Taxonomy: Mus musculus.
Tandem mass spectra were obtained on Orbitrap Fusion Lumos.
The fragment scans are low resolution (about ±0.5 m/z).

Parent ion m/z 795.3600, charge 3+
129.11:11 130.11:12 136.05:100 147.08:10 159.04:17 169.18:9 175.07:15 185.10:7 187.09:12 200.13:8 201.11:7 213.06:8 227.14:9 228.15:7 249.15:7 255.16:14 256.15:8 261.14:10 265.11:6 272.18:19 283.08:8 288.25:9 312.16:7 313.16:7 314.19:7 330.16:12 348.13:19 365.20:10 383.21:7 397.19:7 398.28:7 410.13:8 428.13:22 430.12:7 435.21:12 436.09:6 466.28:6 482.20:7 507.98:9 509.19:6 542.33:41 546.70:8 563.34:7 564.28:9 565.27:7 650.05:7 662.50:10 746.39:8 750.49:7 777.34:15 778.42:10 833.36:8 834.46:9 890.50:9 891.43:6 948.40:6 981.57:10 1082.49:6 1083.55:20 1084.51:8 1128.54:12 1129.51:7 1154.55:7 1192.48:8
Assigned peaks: {"y1-18": 129.11, "y1-17": 130.11, "imm. Y": 136.05, "y1": 147.08, "y3(2+)": 175.07, "b2": 185.10, "y2": 261.14, "y3-18": 330.16, "y3": 348.13, "y4": 435.21, "y5": 563.34, "y6": 662.50, "y7": 777.34, "y8": 890.50, "y8 13C": 891.43, "b10-98": 948.40, "y10": 1154.55}
Proposed peptide: SPGPDEGQT[+79.9663]PALTYIDVQSSNK (50%); alternatively S[+79.9663]PGPDEGQTPALTYIDVQSSNK (45%)
Protein match: Protein FAM135B (Fam135b, Q9DAI6)
Protein positions: 539-560
Taxon: Mus musculus